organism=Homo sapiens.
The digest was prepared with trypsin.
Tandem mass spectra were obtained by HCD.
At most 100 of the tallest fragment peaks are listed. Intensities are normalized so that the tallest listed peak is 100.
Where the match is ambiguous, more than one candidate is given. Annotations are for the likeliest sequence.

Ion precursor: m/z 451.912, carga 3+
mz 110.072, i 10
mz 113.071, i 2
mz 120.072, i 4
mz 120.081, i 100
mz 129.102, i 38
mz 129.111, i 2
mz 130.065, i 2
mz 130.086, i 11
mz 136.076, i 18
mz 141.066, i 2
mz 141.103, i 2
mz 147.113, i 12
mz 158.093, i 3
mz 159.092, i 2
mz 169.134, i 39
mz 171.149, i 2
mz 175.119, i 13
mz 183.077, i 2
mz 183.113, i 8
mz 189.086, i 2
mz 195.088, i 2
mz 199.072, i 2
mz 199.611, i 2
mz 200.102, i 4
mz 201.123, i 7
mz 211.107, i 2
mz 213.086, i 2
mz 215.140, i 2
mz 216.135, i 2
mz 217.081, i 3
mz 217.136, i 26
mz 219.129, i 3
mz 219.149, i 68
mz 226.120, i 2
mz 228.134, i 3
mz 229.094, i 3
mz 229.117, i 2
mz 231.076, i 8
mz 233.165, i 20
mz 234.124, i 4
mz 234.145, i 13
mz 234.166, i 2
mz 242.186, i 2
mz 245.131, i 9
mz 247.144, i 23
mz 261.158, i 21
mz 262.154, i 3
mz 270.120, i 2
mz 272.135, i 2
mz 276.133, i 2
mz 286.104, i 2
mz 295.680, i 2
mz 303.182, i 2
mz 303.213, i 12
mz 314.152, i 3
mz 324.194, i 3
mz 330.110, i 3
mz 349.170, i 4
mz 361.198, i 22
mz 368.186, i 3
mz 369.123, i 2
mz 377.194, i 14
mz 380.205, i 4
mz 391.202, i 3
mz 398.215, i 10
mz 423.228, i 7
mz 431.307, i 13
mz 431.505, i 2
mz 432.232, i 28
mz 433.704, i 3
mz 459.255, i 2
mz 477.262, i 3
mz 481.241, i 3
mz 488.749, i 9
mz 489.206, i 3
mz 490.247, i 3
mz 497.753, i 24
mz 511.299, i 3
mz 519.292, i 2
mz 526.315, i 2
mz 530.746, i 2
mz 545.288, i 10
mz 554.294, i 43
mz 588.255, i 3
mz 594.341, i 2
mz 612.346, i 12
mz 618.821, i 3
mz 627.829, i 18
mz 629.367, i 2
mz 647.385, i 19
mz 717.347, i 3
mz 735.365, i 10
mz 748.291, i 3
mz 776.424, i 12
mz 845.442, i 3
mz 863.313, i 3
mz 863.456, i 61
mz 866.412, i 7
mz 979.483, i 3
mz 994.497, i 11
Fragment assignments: imm. F at 120.081, y1-H2O at 129.102, y1-NH3 at 130.086, y1 at 147.113, internal-SE-CO at 189.086, internal-SE-H2O at 199.072, internal-SE at 217.081, internal-LM-CO at 217.136, a2 at 219.149, internal-FL-CO at 233.165, internal-FL-CO isotope at 234.166, internal-LM at 245.131, b2 at 247.144, internal-FL at 261.158, y2 at 303.213, y5++ at 324.194, y6-NH3++ at 380.205, y7-H2O++ at 423.228, y3 at 431.307, y7++ at 432.232, y8-H2O++ at 488.749, y8++ at 497.753, y9-H2O++ at 545.288, y9++ at 554.294, y10-H2O++ at 618.821, y10++ at 627.829, y5-H2O at 629.367, y5 at 647.385, y6 at 776.424, y7-H2O at 845.442, y7 at 863.456, y8 at 994.497
Candidate: VFLMSESEKRK (99%)
Modifications: none | Chemical formula: C59H100N16O18S | Theoretical neutral mass: 1352.7122 Da | Explained intensity: 66% | Backbone bonds with an ion: 9 of 10 | Taxon: Homo sapiens | Precursor neutral mass: 1352.714 Da | Order not fixed by the main ion series: S7-E8